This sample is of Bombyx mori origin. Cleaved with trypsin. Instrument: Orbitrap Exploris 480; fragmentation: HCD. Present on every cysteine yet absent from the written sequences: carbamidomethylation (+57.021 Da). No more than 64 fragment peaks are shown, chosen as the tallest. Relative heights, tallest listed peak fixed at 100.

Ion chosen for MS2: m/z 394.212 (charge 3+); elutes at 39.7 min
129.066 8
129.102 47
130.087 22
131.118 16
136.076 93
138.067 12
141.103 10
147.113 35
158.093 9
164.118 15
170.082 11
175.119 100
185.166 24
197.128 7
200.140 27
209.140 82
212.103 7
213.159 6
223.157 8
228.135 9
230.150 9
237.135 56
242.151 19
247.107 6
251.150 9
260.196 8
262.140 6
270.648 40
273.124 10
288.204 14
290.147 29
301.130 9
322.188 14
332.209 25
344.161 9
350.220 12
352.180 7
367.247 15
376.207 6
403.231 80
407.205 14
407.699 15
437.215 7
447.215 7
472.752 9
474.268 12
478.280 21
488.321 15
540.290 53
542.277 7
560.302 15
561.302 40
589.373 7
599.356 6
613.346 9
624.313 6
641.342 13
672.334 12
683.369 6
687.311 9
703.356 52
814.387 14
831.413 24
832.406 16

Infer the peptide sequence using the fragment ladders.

The precursor ion at m/z 394.212 carries charge 3+, so its neutral mass is 1179.614 Da.

The y ladder begins at 19.018 (water plus a proton) and is read from the C-terminus:
y1 175.119: +156.101 = R
y2 290.147: +115.028 = D
y3 403.231: +113.084 = L/I
y4 540.290: +137.059 = H
y5 703.356: +163.066 = Y
y6 831.413: +128.057 = Q
From the end of the y ladder to the whole peptide (MH+): 349.21 = a gap, not read here

Starting from a proton (1.007), the b series reads from the N-terminus:
b2 237.135: +236.128 = a mass that would fit H + V
b3 350.220: +113.085 = L/I
b4 478.280: +128.060 = Q
b5 641.342: +163.062 = Y

Reading, N- to C-terminus: [236.128 Da]LQYHLDR (unresolved stretches are given as masses). Mass does not tell L from I, so L stands for either.

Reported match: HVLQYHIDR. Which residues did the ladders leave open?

236.128 Da is HV, whose residues add up to 236.127.
Its calculated mass is 1179.615 Da, and the precursor gives 1179.614.

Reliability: confident, 99%
Peak assignments:
175.12  y1
290.15  y2
403.23  y3
540.29  y4
270.65  y4++
703.36  y5
352.18  y5++
831.41  y6
472.75  y7++
237.14  b2
350.22  b3
478.28  b4
641.34  b5
158.09  y1-NH3
814.39  y6-NH3
407.21  y6-H2O++
407.70  y6-NH3++
332.21  b3-H2O
624.31  b5-NH3
209.14  a2
613.35  a5
185.17  int. VL-CO
213.16  int. VL
223.16  int. HI-CO
242.15  int. LQ
251.15  int. HI
301.13  int. YH
542.28  int. LQYH
136.08  imm. Y